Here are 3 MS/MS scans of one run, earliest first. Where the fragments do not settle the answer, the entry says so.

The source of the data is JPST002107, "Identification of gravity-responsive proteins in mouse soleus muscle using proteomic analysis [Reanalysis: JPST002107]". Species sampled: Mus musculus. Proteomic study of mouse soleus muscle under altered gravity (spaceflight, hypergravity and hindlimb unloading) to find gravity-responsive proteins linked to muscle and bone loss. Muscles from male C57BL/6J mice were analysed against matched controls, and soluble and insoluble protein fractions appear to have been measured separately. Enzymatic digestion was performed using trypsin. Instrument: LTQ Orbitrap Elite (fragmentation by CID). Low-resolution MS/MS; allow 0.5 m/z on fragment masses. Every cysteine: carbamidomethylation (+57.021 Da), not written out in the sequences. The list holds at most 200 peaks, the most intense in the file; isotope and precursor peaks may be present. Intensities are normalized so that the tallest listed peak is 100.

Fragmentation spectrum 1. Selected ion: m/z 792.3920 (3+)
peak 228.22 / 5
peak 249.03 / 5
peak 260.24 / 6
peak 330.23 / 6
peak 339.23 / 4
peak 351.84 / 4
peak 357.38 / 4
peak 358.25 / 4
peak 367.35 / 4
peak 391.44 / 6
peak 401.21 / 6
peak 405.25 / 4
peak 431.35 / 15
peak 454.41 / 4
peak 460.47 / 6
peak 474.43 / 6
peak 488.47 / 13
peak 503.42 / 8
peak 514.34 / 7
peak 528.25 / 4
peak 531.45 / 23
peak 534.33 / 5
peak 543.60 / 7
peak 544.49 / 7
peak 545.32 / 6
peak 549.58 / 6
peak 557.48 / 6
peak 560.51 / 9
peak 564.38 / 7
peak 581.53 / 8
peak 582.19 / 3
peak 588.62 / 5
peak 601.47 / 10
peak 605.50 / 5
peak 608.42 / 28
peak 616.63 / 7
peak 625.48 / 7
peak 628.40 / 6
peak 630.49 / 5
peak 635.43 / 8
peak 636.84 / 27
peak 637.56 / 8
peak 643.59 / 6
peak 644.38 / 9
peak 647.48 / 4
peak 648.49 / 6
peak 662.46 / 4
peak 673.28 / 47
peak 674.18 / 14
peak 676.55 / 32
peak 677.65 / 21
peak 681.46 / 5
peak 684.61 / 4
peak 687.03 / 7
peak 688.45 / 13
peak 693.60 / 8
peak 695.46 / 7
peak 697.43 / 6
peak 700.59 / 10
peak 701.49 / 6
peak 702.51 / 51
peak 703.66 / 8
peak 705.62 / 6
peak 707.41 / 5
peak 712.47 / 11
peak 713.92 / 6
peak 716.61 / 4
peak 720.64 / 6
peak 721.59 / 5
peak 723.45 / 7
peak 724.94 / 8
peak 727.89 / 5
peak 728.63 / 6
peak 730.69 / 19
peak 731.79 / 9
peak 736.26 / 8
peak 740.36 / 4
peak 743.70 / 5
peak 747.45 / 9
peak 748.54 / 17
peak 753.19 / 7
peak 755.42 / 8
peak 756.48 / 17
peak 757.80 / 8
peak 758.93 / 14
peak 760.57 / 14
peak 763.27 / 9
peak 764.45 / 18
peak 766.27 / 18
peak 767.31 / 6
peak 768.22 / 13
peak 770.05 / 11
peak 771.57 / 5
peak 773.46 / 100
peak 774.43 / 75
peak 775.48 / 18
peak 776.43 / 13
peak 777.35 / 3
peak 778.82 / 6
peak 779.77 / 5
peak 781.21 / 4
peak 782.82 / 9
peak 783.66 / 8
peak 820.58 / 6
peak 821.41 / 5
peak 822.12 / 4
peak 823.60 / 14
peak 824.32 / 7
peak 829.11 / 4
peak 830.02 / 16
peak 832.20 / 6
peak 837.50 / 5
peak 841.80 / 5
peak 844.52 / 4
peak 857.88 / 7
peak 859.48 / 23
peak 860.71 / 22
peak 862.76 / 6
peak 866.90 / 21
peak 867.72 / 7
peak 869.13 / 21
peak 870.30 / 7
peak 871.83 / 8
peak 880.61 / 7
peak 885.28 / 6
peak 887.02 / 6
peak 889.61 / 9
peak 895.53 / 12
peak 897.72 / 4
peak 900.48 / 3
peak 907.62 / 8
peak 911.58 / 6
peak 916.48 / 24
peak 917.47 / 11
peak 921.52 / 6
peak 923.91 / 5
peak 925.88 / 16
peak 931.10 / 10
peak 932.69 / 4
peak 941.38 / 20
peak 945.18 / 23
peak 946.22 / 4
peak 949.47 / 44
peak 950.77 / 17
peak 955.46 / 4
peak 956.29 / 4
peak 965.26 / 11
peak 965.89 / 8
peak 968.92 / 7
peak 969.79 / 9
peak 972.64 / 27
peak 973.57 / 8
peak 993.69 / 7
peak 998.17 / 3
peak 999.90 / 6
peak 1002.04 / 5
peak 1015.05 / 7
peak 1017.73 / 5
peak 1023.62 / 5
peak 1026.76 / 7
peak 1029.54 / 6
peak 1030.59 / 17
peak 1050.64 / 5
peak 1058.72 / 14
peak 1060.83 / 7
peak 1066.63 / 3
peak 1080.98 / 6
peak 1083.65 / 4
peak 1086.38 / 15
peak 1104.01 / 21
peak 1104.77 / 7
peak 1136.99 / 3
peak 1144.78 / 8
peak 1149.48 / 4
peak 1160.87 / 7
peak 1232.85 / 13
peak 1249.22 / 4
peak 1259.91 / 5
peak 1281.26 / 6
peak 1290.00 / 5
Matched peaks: none
Candidate peptides: unidentified

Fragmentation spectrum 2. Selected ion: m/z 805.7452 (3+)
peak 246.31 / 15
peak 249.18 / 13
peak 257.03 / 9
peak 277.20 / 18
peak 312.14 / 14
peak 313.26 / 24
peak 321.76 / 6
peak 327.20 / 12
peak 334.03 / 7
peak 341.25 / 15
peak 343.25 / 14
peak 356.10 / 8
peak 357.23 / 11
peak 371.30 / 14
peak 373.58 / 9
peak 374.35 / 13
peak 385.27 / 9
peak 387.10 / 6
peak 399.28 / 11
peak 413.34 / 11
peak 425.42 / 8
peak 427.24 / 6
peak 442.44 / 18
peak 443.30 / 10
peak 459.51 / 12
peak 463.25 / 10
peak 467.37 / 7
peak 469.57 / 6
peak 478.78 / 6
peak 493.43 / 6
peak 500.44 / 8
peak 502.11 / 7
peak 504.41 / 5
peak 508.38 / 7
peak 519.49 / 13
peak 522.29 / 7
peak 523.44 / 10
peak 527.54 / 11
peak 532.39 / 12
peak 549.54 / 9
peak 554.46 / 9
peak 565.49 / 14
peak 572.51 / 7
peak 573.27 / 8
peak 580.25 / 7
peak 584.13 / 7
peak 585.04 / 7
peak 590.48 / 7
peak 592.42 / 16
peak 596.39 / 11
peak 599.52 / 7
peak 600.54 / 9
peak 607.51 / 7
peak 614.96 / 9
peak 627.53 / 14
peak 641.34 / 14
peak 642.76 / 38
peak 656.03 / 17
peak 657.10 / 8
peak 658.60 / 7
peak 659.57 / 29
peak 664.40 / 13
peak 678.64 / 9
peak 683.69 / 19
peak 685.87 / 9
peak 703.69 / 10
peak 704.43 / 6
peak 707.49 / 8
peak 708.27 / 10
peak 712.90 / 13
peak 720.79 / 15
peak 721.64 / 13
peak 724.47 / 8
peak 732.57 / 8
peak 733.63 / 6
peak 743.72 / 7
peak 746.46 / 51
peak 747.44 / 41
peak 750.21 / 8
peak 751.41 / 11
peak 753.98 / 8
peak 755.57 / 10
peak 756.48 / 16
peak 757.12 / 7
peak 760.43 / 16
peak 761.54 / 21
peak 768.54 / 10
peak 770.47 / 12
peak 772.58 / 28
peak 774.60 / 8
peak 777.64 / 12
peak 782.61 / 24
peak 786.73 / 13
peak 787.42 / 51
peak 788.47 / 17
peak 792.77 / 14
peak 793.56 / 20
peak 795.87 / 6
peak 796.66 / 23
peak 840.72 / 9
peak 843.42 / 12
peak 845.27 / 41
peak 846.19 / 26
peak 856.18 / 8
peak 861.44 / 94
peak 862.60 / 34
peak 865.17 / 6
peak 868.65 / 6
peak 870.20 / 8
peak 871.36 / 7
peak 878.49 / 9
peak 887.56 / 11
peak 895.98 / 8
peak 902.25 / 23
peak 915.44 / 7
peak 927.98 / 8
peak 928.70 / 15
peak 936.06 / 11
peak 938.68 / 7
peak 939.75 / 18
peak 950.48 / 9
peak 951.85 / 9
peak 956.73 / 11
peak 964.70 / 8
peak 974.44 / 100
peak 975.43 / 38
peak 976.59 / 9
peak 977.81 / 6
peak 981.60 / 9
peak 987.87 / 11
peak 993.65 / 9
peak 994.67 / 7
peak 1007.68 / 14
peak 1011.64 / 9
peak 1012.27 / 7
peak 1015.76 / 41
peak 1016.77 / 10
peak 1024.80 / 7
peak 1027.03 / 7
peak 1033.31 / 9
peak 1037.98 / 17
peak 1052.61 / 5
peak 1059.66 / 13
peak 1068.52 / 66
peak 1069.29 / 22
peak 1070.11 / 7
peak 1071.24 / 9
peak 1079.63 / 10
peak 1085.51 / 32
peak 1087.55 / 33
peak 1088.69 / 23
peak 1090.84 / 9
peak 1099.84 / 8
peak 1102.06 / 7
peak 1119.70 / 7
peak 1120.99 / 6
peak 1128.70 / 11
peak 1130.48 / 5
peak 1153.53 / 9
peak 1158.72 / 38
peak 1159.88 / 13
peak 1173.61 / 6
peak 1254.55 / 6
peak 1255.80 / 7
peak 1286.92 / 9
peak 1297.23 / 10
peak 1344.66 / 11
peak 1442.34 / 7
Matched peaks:
mz,ion
246.31,y2+
522.29,y4+
659.57,y5+
746.46,y6+
861.44,y7+
974.44,y8+
1087.55,y9+
1158.72,y10+
399.28,b3+
527.54,b4+
755.57,b6+
1015.76,b8+
508.38,b8++
1128.70,b9+
664.40,b11++
777.64,b13++
1085.51,b18++
371.30,a3+
862.60,y7+ 13C
975.43,y8+ 13C
1016.77,b8+ 13C
1088.69,y9+ 13C
1159.88,y10+ 13C
Candidate peptides: {"RQNKDLMELQALIDSHFEAR as its M+1 isotope": 0.70, "RQNKDLMELQ(+0.98)ALIDSHFEAR": 0.10}
A deamidated peptide is hard to tell from a heavier isotope of the unmodified one.

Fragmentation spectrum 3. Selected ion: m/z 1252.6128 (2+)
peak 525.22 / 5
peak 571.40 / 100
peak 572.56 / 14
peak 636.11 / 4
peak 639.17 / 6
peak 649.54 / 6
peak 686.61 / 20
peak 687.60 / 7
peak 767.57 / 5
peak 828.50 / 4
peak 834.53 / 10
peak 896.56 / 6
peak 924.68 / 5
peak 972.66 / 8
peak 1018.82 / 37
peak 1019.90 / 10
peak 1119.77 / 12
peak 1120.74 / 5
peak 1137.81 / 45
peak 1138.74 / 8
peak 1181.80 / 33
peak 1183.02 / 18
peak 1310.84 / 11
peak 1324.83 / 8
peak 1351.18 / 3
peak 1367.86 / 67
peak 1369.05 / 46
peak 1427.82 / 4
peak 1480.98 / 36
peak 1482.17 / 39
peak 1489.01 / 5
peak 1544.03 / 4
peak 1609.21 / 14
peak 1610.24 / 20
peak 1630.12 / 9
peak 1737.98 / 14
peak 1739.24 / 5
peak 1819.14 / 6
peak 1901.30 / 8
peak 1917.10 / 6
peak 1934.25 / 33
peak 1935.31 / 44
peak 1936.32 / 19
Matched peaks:
mz,ion
571.40,y5+
686.61,y6+
1018.82,y9+
1181.80,y10+
1310.84,y11+
1367.86,y12+
1480.98,y13+
1609.21,y14+
1737.98,y15+
1901.30,y16+
767.57,b6+
896.56,b7+
1137.81,b9+
1544.03,b13+
1819.14,b15+
1934.25,b16+
1119.77,b9-H2O+
1917.10,b16-NH3+
572.56,y5+ 13C
687.60,y6+ 13C
1019.90,y9+ 13C
1138.74,b9+ 13C
1369.05,y12+ 13C
1482.17,y13+ 13C
1935.31,b16+ 13C
Candidate peptides: {"TNCDLYEKLGEYGFQN(+0.98)AILVR": 0.98}